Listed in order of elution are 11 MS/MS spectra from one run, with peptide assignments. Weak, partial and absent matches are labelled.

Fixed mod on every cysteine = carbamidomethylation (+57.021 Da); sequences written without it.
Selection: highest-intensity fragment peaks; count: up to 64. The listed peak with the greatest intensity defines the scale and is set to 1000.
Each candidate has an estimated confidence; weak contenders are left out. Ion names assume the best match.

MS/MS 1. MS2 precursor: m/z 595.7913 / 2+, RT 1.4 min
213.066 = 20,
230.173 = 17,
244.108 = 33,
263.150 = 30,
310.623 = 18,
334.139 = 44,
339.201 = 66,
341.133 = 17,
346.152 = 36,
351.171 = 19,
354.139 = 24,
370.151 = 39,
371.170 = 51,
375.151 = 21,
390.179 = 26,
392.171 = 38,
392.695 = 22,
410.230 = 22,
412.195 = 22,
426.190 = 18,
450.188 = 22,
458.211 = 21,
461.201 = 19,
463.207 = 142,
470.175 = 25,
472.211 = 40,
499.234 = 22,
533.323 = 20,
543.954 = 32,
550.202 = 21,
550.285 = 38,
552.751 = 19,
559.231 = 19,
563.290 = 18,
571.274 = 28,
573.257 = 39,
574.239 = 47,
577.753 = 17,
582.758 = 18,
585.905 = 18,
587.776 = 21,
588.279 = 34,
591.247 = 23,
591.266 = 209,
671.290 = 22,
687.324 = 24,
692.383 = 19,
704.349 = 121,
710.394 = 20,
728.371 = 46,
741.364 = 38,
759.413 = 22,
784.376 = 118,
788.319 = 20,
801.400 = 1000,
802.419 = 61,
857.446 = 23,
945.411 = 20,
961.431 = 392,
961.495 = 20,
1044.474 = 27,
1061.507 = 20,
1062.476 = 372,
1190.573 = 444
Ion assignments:
y3 +GCR	392.171
y4 +A	463.207
y5 +Q	591.266
y6 +L	704.349
y7 +P	801.400
y8 +C	961.431
y9 +T	1062.476
b3 +KTC	390.179
b6 +PLQ	728.371
y5-NH3	574.239
y6-NH3	687.324
y7-NH3	784.376
y7-NH3++	392.695
y9-H2O	1044.474
precursor	1190.573
internal PLQ	339.201
internal CPLQ	499.234
Matches:
* KTCPLQAGCR, secure

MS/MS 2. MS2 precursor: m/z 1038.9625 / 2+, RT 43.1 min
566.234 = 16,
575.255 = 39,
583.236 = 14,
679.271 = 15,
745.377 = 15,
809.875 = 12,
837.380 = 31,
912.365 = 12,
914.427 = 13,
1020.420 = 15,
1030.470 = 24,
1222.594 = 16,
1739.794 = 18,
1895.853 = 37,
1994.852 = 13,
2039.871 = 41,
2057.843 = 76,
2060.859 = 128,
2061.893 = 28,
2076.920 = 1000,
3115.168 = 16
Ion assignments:
y5	575.255
y7 +YV	837.380
y11	1222.594
y18	1739.794
b6	583.236
b11	912.365
b20	1895.853
b8-H2O	679.271
precursor	2076.920
Matches:
* YSSSGTGGSAGQSLYVANHAY, probable

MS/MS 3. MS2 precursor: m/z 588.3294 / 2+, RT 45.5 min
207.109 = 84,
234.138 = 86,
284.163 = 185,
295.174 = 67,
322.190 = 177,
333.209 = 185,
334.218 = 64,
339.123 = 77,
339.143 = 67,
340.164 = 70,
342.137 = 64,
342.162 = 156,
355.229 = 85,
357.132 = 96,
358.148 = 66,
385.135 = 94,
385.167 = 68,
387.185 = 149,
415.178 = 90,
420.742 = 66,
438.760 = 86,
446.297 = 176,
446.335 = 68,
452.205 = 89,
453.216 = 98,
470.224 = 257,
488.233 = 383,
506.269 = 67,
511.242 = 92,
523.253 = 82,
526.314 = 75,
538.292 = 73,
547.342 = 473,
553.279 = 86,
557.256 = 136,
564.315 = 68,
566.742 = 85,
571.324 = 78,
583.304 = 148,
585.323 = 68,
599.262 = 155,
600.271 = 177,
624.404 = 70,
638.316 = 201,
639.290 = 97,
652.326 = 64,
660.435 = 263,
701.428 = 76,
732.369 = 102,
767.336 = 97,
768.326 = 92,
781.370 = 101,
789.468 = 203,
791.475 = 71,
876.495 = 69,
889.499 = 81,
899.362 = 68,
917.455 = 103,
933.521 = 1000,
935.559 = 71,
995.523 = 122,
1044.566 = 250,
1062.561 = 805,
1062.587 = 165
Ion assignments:
y3 +SVK	333.209
y4 +L	446.297
y5 +T	547.342
y6 +I	660.435
y7 +E	789.468
y8 +S	876.495
y8++	438.760
y9 +G	933.521
y10 +E	1062.561
b4	387.185
y10-H2O	1044.566
Matches:
* IEGSEITLSVK, secure

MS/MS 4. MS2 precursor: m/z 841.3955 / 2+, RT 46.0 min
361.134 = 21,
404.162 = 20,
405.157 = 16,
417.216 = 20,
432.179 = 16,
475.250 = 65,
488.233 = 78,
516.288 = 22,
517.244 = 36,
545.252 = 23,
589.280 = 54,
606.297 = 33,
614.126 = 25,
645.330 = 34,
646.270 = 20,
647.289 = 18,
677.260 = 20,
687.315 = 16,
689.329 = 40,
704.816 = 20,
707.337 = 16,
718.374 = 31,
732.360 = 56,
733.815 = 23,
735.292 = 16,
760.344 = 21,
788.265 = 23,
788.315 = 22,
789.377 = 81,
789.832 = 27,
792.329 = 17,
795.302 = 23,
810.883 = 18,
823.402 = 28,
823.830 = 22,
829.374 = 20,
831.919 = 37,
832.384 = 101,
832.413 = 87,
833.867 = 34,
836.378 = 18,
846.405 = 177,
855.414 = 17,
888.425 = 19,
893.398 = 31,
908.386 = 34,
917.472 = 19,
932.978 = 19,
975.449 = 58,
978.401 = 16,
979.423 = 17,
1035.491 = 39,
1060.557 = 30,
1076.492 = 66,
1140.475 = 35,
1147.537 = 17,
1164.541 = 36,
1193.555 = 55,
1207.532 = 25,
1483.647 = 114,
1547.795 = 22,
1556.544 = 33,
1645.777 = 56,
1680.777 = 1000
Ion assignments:
y3 +QNR	417.216
y4 +V	516.288
y5 +E	645.330
y6 +S	732.360
y7 +G	789.377
y8 +G	846.405
y9 +E	975.449
y9++	488.233
y10 +T	1076.492
y11 +M	1207.532
y13 +FE	1483.647
b4	475.250
b5 +M	606.297
b6 +T	707.337
b7 +E	836.378
b8 +G	893.398
y8-NH3	829.374
y13-NH3++	733.815
b6-H2O	689.329
precursor-H2O++	832.384
Matches:
* VVFEMTEGGSEVQNR, secure
Further peaks fit a co-eluting peptide: CKDIEFDAITPDEK, 2+, precursor 840.89. Ions: b4 517.244, y5 589.280, y8 888.425, y9 1035.491, y10 1164.541

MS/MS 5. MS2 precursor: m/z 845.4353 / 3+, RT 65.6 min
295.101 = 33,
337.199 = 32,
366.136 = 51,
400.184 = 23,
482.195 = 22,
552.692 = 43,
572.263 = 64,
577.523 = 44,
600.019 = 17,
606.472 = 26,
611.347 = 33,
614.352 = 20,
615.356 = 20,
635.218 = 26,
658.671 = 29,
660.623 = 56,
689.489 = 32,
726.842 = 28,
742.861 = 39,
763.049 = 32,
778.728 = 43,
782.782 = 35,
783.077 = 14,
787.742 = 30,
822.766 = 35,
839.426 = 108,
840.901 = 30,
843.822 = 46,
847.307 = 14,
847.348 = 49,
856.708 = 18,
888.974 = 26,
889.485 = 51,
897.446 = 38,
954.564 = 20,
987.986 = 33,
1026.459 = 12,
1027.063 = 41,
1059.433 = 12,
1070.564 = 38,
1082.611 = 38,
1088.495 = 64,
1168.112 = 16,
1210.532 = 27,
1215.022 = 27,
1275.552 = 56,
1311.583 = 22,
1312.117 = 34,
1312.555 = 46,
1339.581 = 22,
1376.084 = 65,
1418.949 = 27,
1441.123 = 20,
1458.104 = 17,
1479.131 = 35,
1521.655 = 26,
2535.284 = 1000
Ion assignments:
y6	614.352
y9 +VLQ	954.564
y10 +Q	1082.611
y16++	888.974
y18++ +YL	1027.063
y19++ +S	1070.564
b5	482.195
b13++	726.842
precursor-H2O+++	839.426
Matches:
* AEGHSYLSLEVEHQVLQPGEALK, probable

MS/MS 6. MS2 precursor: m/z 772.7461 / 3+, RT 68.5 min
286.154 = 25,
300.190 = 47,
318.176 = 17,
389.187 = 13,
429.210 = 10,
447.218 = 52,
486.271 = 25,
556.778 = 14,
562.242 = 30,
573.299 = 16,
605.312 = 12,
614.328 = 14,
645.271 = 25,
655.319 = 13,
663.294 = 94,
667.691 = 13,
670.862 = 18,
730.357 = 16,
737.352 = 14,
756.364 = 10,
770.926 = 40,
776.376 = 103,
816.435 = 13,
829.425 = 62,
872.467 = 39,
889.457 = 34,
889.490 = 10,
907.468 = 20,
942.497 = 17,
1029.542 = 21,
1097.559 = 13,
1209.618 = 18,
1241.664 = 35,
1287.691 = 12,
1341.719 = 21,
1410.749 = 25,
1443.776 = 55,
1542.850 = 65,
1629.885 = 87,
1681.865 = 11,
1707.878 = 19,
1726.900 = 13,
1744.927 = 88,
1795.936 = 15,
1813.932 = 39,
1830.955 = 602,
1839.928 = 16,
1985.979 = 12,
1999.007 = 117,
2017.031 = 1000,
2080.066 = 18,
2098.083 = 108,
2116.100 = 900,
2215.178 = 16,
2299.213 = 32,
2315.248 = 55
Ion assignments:
y3 +GNK	318.176
y4 +E	447.218
y5 +D	562.242
y6 +T	663.294
y7 +L	776.376
y8 +I	889.457
y12	1287.691
y13 +R	1443.776
y14 +V	1542.850
y15 +S	1629.885
y16++ +N	872.467
y17 +S	1830.955
y18 +W	2017.031
y19 +V	2116.100
y20 +V	2215.178
b3 +TVV	300.190
b4 +W	486.271
b5 +S	573.299
b9	1029.542
b11++ +PT	614.328
b14++ +SLI	770.926
y4-H2O	429.210
y6-H2O	645.271
y16-NH3	1726.900
y17-NH3	1813.932
y17-NH3++	907.468
y18-H2O	1999.007
y19-H2O	2098.083
b7-H2O	756.364
b11-H2O	1209.618
b11-H2O++	605.312
b13-NH3	1410.749
internal VW	286.154
Matches:
* TVVWSNSVRPTSLILTDEGNK, secure

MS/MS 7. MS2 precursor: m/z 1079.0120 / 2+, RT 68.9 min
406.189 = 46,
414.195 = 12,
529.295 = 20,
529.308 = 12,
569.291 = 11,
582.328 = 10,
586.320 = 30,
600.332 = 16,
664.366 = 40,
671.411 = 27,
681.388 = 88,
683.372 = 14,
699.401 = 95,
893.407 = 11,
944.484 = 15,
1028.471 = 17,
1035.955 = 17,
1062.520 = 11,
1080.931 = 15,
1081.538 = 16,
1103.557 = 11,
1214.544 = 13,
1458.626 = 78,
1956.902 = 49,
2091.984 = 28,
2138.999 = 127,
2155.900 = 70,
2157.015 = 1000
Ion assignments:
y4	406.189
y8	893.407
y11 +GTY	1214.544
y13 +PM[+15.9949]	1458.626
y18	1956.902
b5	529.295
b6 +G	586.320
b7 +L	699.401
y6-H2O	600.332
b6-NH3	569.291
b7-H2O	681.388
a7	671.411
precursor	2157.015
Matches:
* VTLNTGLPM[+15.9949]GTYCDVISGDK, probable

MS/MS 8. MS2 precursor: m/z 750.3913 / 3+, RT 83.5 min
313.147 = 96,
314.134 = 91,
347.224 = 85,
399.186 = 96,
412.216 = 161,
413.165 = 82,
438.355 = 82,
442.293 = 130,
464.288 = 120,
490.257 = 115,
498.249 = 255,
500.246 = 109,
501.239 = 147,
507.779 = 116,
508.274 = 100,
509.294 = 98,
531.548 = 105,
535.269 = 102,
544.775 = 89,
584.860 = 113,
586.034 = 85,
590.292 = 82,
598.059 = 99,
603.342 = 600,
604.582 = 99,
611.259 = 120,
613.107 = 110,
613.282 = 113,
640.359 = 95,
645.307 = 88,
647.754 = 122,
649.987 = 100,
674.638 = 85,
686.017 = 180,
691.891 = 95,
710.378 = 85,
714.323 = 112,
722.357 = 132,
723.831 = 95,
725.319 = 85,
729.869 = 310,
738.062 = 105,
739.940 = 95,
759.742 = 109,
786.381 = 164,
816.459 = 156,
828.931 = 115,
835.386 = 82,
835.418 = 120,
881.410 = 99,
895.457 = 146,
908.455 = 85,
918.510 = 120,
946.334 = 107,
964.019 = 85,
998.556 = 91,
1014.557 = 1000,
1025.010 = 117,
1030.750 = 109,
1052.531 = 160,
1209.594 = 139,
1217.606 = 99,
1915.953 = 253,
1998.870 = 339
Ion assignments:
y5	490.257
y6 +I	603.342
y8 +NV	816.459
y10 +PT	1014.557
y10++	507.779
b12-H2O	1217.606
internal PTN	313.147
internal PTNV	412.216
Matches:
* GSVLSEDVSLTFPTNVIQGSAK, uncertain

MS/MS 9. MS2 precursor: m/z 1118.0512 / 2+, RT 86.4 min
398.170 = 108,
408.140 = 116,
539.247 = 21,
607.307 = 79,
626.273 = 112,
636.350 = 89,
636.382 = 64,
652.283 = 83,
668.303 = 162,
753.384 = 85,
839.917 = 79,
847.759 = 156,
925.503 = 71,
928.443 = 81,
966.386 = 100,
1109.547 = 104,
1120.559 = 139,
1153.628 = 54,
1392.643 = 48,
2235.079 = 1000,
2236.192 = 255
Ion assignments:
y6	636.350
y11	1153.628
b4	539.247
b5 +E	668.303
y15-H2O++	839.917
a3	398.170
precursor-NH3++	1109.547
precursor	2235.079
Matches:
* FDYLEIWDGYPTVGPHIGR, uncertain

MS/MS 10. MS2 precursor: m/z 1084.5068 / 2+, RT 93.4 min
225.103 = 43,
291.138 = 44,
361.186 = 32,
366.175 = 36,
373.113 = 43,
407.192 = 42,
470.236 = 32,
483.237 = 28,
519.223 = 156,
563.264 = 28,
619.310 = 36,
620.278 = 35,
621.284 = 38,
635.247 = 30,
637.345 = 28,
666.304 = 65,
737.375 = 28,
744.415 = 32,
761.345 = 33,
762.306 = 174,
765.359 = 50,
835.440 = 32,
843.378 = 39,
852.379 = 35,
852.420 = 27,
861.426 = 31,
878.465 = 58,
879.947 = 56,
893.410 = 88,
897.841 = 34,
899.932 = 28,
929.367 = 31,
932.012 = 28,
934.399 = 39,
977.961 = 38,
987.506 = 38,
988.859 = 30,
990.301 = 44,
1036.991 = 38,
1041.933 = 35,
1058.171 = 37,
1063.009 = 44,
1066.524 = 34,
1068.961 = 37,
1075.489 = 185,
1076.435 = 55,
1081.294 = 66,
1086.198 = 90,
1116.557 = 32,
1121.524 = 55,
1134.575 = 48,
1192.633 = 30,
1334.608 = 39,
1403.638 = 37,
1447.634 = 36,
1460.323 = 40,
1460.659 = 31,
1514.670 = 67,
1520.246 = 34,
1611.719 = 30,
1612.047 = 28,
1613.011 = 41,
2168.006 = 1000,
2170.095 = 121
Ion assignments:
y4	519.223
y6 +QD	762.306
y9 +ALE	1075.489
y12 +INT	1403.638
y14++ +NW	852.379
b3 +FAF	366.175
b6 +VNW	765.359
b7 +I	878.465
y14-H2O++	843.378
y15-NH3++	893.410
b7-NH3	861.426
a6	737.375
precursor	2168.006
internal FVN	361.186
internal PDC	373.113
Matches:
* FAFVNWINTALEQDPDCK, probable

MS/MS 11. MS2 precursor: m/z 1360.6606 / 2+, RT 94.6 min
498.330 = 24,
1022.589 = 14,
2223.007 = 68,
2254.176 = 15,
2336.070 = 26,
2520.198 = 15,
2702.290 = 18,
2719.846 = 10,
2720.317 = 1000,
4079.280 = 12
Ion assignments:
y19	2223.007
y20 +L	2336.070
y22 +AL	2520.198
b5	498.330
b10	1022.589
precursor	2720.317
Matches:
* SIALLPQEGIMFWSETGDEAQIER, uncertain

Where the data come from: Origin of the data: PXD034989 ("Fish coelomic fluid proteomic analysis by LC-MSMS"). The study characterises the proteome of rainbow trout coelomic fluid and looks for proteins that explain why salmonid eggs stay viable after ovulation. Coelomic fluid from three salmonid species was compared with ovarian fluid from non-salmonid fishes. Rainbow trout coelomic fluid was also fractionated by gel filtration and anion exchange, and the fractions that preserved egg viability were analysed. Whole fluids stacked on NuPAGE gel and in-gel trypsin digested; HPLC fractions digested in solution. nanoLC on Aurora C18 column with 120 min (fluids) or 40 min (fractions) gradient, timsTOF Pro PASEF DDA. The enzyme used for digestion was trypsin. Source instrument: timsTOF Pro.